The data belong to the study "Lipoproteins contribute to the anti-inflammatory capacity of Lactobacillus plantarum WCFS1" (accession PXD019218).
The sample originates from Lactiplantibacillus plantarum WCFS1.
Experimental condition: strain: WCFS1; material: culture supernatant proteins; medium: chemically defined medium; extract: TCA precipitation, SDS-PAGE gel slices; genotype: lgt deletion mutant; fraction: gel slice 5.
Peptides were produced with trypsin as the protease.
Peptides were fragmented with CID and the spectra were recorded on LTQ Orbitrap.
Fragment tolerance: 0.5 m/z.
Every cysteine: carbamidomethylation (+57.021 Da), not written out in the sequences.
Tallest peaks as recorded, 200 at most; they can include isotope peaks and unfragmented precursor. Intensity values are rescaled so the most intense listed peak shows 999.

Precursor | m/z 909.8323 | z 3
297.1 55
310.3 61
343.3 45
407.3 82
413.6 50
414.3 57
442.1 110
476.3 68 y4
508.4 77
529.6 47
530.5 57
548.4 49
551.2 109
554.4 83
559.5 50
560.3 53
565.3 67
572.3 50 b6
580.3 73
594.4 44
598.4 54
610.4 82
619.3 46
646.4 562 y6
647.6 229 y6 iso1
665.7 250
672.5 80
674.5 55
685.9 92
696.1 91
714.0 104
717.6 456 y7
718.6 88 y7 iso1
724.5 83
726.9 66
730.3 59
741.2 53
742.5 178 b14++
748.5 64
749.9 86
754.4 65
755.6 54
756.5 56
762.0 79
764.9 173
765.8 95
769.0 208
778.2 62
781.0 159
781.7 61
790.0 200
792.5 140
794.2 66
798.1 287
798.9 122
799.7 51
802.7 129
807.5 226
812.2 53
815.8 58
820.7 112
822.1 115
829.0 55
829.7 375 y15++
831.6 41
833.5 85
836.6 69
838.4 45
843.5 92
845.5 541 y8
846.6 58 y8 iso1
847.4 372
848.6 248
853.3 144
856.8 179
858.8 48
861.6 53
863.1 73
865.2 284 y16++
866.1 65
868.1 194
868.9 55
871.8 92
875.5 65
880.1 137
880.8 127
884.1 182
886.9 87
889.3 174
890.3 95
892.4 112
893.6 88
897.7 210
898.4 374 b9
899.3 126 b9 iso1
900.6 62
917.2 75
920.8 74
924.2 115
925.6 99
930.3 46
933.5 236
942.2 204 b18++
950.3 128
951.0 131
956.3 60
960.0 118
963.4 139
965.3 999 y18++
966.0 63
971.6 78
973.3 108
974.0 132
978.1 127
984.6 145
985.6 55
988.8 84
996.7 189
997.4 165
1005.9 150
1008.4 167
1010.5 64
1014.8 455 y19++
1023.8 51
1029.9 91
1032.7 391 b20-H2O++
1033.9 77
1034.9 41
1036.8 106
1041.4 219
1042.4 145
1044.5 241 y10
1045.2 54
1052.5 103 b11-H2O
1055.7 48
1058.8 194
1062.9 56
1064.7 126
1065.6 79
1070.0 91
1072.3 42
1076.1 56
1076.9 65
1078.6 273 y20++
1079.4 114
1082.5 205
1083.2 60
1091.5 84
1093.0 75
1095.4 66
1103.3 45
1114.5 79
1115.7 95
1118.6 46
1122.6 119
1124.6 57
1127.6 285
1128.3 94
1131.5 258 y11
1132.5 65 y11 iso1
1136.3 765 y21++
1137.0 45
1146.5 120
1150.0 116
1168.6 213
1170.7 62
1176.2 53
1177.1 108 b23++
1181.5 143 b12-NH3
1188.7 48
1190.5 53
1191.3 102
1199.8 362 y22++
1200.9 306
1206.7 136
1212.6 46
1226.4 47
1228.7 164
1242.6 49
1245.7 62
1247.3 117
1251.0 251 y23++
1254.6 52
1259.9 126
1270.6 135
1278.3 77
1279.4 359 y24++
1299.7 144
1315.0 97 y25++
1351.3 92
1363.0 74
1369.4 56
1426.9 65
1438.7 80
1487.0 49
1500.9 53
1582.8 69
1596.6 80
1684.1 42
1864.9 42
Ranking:
1) VAGTQDQVVTAQRELSQAQAGLTTVR (fairly confident)
Modified residues: none
Chemical formula: C113H195N37O41
Mass error: +16.1 ppm
Matched intensity: 33%
Cleavages seen: 19 of 25
Protein match: Cell surface protein, LPXTG-motif cell wall anchor (lp_2940, F9US24)
Taxon: Lactiplantibacillus plantarum